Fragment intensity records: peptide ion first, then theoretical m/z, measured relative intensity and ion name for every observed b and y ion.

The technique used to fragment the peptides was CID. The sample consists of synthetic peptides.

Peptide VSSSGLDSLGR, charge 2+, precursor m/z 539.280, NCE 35
(175.119,102) y1
(187.108,165) b2
(232.140,169) y2
(274.140,20) b3
(274.145,20) y5^2
(330.687,22) y6^2
(345.224,115) y3
(359.198,67) y7^2
(361.172,234) b4
(418.193,93) b5
(432.257,404) y4
(446.230,525) y9^2
(489.746,172) y10^2
(531.277,1000) b6
(547.283,617) y5
(646.304,137) b7
(660.367,338) y6
(717.389,565) y7
(733.336,58) b8
(804.421,300) y8
(846.420,105) b9
(891.453,813) y9
(903.442,54) b10
(978.485,170) y10

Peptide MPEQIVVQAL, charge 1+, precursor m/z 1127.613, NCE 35
(331.198,7) y3
(358.143,7) b3
(430.266,4) y4
(486.202,38) b4
(529.334,7) y5
(599.286,112) b5
(642.419,25) y6
(698.354,371) b6
(770.477,61) y7
(797.423,583) b7
(899.520,44) y8
(925.481,640) b8
(996.518,1000) b9
(996.572,1000) y9

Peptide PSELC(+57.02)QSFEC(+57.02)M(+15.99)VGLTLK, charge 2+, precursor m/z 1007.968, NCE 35
(314.135,82) b3
(361.245,268) y3
(427.219,234) b4
(469.246,9) y8^2
(474.329,133) y4
(531.350,634) y5
(587.249,314) b5
(607.301,52) y10^2
(630.419,245) y6
(650.817,25) y11^2
(715.308,397) b6
(777.454,198) y7
(794.862,57) y13^2
(802.340,240) b7
(851.404,102) y14^2
(915.925,38) y15^2
(937.485,624) y8
(949.408,267) b8
(959.441,46) y16^2
(1066.527,634) y9
(1078.451,262) b9
(1213.596,607) y10
(1238.482,557) b10
(1300.628,1000) y11
(1385.517,207) b11
(1428.686,419) y12
(1484.585,342) b12
(1541.607,77) b13
(1588.717,483) y13
(1654.691,213) b14
(1701.801,126) y14
(1755.739,66) b15
(1830.844,13) y15
(1868.823,59) b16
(1917.875,3) y16

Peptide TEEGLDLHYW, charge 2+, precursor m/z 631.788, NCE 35
(205.097,60) y1
(231.098,359) b2
(360.140,136) b3
(367.169,4) y5^2
(368.160,138) y2
(417.162,41) b4
(423.711,13) y6^2
(448.211,9) b8^2
(452.222,6) y7^2
(505.219,260) y3
(516.743,84) y8^2
(530.246,193) b5
(581.264,46) y9^2
(618.303,279) y4
(645.273,100) b6
(733.330,618) y5
(758.357,85) b7
(846.414,125) y6
(895.416,139) b8
(903.436,536) y7
(1032.479,1000) y8
(1058.479,152) b9
(1161.521,10) y9

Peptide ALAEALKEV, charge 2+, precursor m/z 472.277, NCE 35
(185.128,315) b2
(247.129,172) y2
(256.166,152) b3
(349.216,28) b7^2
(375.224,415) y3
(380.216,205) y7^2
(385.208,194) b4
(413.737,407) b8^2
(436.758,29) y8^2
(456.245,212) b5
(488.308,304) y4
(559.345,402) y5
(569.329,583) b6
(688.388,309) y6
(697.424,410) b7
(759.425,971) y7
(826.467,1000) b8
(872.509,10) y8

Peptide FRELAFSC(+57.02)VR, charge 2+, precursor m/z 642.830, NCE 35
(274.187,49) y2
(304.177,234) b2
(370.181,8) y6^2
(426.224,46) b7^2
(433.219,146) b3
(434.218,122) y3
(491.245,7) y8^2
(506.239,15) b8^2
(521.250,362) y4
(546.303,110) b4
(569.295,138) y9^2
(617.341,203) b5
(668.318,548) y5
(739.356,655) y6
(764.409,295) b6
(851.441,150) b7
(852.440,651) y7
(981.482,1000) y8
(1011.472,239) b8
(1110.540,264) b9
(1137.583,18) y9

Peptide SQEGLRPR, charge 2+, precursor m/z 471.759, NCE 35
(175.119,181) y1
(216.098,259) b2
(271.182,20) y4^2
(272.172,550) y2
(299.693,1000) y5^2
(345.140,79) b3
(364.214,165) y6^2
(402.162,67) b4
(428.243,243) y7^2
(428.273,243) y3
(515.246,67) b5
(541.357,51) y4
(598.378,211) y5
(671.347,350) b6
(727.421,157) y6
(768.400,127) b7
(855.480,5) y7

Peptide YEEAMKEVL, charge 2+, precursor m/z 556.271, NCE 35
(231.170,94) y2
(293.113,610) b2
(310.178,4) y5^2
(360.213,28) y3
(376.668,12) b6^2
(410.218,18) y7^2
(422.156,217) b3
(441.189,133) b7^2
(488.308,293) y4
(490.723,584) b8^2
(493.193,187) b4
(619.348,293) y5
(624.233,230) b5
(690.385,342) y6
(752.328,72) b6
(819.428,981) y7
(881.371,460) b7
(948.471,37) y8
(980.439,1000) b8

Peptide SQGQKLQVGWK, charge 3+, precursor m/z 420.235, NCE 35
(147.113,1) y1
(216.098,100) b2
(245.145,2) y4^2
(265.140,1) b5^2
(273.119,7) b3
(309.174,4) y5^2
(321.682,5) b6^2
(333.192,2) y2
(365.716,6) y6^2
(385.711,39) b7^2
(390.214,16) y3
(401.178,5) b4
(429.763,13) y7^2
(435.246,4) b8^2
(489.282,28) y4
(493.793,24) y8^2
(522.303,1000) y9^2
(529.273,5) b5
(556.796,3) b10^2
(586.333,6) y10^2
(617.341,10) y5
(642.357,2) b6
(730.425,4) y6
(770.416,3) b7
(858.520,2) y7
(869.484,1) b8
(926.505,1) b9

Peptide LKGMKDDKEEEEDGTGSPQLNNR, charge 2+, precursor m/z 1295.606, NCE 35
(403.205,8) y3
(430.248,4) b4
(516.289,12) y4
(558.343,21) b5
(644.300,8) y12^2
(644.347,8) y5
(673.370,49) b6
(741.400,141) y6
(788.397,155) b7
(828.432,47) y7
(837.864,1) y15^2
(885.454,90) y8
(901.911,7) y16^2
(916.492,55) b8
(959.425,16) y17^2
(986.501,35) y9
(1016.938,4) y18^2
(1043.523,1000) y10
(1045.535,75) b9
(1080.986,33) y19^2
(1094.507,2) b20^2
(1146.506,22) y20^2
(1151.529,4) b21^2
(1158.550,117) y11
(1174.577,231) b10
(1175.017,231) y21^2
(1208.550,9) b22^2
(1239.064,25) y22^2
(1287.592,5) y12
(1303.620,36) b11
(1416.635,106) y13
(1432.662,84) b12
(1545.678,91) y14
(1547.689,628) b13
(1604.711,21) b14
(1674.720,70) y15
(1705.759,36) b15
(1762.780,29) b16
(1802.815,212) y16
(1849.812,74) b17
(1917.842,137) y17
(1946.865,4) b18

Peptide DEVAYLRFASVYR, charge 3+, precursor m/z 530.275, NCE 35
(175.119,16) y1
(219.129,4) y3^2
(245.077,199) b2
(262.645,6) y4^2
(298.164,12) y5^2
(338.182,14) y2
(344.145,128) b3
(371.698,13) y6^2
(415.182,60) b4
(424.219,72) b7^2
(437.251,24) y3
(449.748,64) y7^2
(497.753,49) b8^2
(506.290,79) y8^2
(524.283,57) y4
(533.272,1) b9^2
(576.788,21) b10^2
(578.246,30) b5
(587.822,190) y9^2
(595.320,23) y5
(623.341,488) y10^2
(626.322,10) b11^2
(672.875,1000) y11^2
(691.330,13) b6
(707.854,9) b12^2
(737.396,6) y12^2
(742.388,57) y6
(847.431,12) b7
(898.489,1) y7
(994.499,3) b8
(1065.536,1) b9
(1152.568,1) b10
(1344.742,1) y11

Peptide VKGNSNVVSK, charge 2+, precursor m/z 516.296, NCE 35
(147.113,30) y1
(228.171,15) b2
(234.145,1) y2
(273.666,3) y5^2
(285.192,2) b3
(300.659,6) b6^2
(317.182,3) y6^2
(333.213,3) y3
(350.193,3) b7^2
(374.203,20) y7^2
(399.235,14) b4
(399.727,14) b8^2
(432.282,6) y4
(443.243,64) b9^2
(466.762,1000) y9^2
(486.267,34) b5
(546.325,2) y5
(600.310,101) b6
(699.378,60) b7
(747.400,142) y7
(798.447,1) b8
(804.421,16) y8
(885.479,535) b9
(932.516,114) y9

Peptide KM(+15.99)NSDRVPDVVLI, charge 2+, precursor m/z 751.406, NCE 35
(245.186,23) y2
(276.138,6) b2
(344.254,6) y3
(390.181,6) b3
(424.208,9) b7^2
(443.323,8) y4
(477.213,6) b4
(513.303,8) y9^2
(530.248,97) b9^2
(558.350,11) y5
(579.782,232) b10^2
(592.240,49) b5
(629.316,635) b11^2
(655.403,55) y6
(685.858,1000) b12^2
(687.358,42) y12^2
(847.409,106) b7
(910.572,57) y8
(944.462,19) b8
(1025.599,12) y9
(1059.489,55) b9
(1112.631,11) y10
(1158.557,38) b10
(1226.674,22) y11
(1257.626,53) b11
(1370.710,6) b12
(1373.709,28) y12